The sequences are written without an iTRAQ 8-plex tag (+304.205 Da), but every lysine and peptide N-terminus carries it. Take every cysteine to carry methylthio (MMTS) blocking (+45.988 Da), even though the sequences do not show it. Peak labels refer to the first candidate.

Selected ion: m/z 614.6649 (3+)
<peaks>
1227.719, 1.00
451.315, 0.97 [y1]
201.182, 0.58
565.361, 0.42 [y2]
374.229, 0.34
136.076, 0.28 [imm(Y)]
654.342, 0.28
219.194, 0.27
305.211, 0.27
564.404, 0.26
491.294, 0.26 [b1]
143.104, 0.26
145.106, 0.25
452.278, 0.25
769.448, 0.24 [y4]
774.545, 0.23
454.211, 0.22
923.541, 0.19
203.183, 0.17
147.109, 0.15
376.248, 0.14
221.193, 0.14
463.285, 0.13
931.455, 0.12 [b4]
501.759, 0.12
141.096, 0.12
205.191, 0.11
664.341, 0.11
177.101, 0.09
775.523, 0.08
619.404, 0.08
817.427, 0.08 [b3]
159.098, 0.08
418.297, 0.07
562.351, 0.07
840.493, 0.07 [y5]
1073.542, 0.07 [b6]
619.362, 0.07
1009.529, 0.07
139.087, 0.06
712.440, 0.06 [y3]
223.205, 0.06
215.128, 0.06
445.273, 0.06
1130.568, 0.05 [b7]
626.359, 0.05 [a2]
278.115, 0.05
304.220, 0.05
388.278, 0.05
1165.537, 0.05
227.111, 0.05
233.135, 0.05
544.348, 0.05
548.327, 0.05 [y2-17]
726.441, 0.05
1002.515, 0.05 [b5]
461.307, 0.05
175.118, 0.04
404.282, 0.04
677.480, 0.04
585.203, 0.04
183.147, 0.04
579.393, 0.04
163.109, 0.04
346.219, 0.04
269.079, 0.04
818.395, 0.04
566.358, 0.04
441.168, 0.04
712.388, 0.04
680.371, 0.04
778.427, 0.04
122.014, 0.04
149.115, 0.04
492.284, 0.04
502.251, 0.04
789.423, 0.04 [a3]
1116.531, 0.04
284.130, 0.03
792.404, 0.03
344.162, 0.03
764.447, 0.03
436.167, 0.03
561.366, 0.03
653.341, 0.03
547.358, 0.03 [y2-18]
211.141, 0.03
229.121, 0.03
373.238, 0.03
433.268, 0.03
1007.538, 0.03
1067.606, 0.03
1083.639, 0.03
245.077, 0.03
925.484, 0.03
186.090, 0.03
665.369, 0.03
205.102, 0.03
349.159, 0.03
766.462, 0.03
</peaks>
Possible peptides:
1. WYYNAAGFNK [almost certain, 99%]
Error: +0.4 ppm
Intensity explained: 26%
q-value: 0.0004
Observed mass: 1840.973 Da

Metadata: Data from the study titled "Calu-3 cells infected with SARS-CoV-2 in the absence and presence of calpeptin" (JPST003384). Biological source: Homo sapiens. Conditions of this sample: strain: Calu-3; material: cells. Digest: trypsin. Spectra from TripleTOF 5600.